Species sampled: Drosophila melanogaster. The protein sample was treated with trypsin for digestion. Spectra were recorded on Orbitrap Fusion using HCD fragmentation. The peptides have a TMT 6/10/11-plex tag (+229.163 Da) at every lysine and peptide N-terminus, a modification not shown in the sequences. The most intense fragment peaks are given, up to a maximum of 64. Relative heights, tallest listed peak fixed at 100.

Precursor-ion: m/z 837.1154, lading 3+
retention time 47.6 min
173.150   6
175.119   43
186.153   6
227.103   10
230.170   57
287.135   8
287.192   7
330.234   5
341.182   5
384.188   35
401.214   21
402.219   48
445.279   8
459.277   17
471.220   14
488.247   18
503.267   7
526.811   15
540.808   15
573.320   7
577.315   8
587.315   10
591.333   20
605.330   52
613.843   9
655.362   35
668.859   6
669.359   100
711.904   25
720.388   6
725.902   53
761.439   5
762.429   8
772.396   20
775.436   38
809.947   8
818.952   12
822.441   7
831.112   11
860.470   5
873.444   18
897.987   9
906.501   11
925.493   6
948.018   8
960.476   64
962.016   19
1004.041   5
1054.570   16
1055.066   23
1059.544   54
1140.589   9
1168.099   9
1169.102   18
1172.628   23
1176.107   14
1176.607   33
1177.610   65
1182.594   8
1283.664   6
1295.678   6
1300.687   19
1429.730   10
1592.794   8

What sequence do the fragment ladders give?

With a charge of 3+, the precursor at m/z 837.1154 amounts to 2508.324 Da as a neutral molecule.

Start at 19.018 (water plus a proton) and follow the y series from the C-terminus:
y1 175.119: +156.101 = R
y3 401.214: +226.095 = a gap consistent with E + P
y4 488.247: +87.033 = S
y5 587.315: +99.068 = V
y7 772.396: +185.081 = a gap consistent with A + N, or G + Q
y8 873.444: +101.048 = T
y9 960.476: +87.032 = S
y10 1059.544: +99.068 = V
y11 1172.628: +113.084 = L/I
y12 1300.687: +128.059 = Q
y13 1429.730: +129.043 = E
y14 1592.794: +163.064 = Y
Subtract the last y ion from the whole peptide (MH+): 916.54 = an unresolved gap

The b ions, taken from the N-terminus, build up from a proton (1.007):
b1 287.192: +286.185 = G with the terminal +229.16
b2 402.219: +115.027 = D
b3 503.267: +101.048 = T

The complement of y 1592.794 lies 414.28 from b 503.267: a gap consistent with G + K(+229.16)

From these steps alone: GDT{414.28}YEQLVST{185.081}VS{226.095}R. Mass does not tell L from I, so L stands for either.

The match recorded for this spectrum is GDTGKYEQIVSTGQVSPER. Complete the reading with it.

- GK[TMT6plex]: calculated 414.279, observed 414.28
- GQ: calculated 185.080, observed 185.081
- PE: calculated 226.095, observed 226.095
The whole peptide comes to 2508.323 Da, against 2508.324 measured.

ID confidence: confident, 99%
Explained peaks:
175.119,y1
227.103,internal-PE
230.170,tag ion
287.135,y2-17
287.192,b1
384.188,y3-17
401.214,y3
402.219,b2
459.277,b5^2
471.220,y4-17
488.247,y4
503.267,b3
540.808,b6^2
587.315,y5
605.330,b7^2
669.359,b8^2
725.902,b9^2
772.396,y7
775.436,b10^2
809.947,b11-18^2
818.952,b11^2
831.112,p-18^3
860.470,b12-18^2
873.444,y8
897.987,b13^2
960.476,y9
962.016,b14^2
1004.041,y16^2
1054.570,y17^2
1055.066,b16^2
1059.544,y10
1172.628,y11
1283.664,y12-17
1300.687,y12
1429.730,y13
1592.794,y14